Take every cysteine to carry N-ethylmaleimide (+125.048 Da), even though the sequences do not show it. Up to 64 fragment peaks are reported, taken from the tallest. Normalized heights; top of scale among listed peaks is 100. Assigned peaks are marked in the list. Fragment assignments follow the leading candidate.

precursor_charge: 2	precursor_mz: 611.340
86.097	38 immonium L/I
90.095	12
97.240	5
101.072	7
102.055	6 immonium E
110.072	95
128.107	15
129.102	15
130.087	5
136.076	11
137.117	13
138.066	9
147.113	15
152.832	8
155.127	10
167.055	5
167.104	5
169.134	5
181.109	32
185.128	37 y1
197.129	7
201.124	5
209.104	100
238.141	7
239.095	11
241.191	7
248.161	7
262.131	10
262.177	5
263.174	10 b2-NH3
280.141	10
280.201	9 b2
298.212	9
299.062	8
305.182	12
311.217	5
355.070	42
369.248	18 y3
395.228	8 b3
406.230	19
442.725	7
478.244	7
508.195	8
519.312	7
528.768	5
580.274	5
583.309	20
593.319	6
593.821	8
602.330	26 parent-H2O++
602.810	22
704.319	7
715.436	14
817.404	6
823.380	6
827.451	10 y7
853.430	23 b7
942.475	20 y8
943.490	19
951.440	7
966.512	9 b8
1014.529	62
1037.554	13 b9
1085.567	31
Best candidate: LR[+10.0083]DSELELAR[+10.0083]
ID confidence: almost certain
Calculated monoisotopic mass: 1220.6628 Da | Cleavages seen: 5 of 9 | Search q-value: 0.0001 | Source protein: Protein peanut (pnut, P40797) | Residues: 463-472 | Species: Drosophila melanogaster | Measured neutral mass: 1220.665 Da | Order not shown by the fragments: L1-R2, S4-E7

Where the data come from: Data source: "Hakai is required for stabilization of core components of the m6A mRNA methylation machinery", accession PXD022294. Species sampled: Drosophila melanogaster. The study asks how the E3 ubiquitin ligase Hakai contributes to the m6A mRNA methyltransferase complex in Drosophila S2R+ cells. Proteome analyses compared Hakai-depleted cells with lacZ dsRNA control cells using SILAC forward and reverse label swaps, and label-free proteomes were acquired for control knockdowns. Cleavage enzyme: trypsin. Which instrument and fragmentation? Q Exactive Plus and HCD.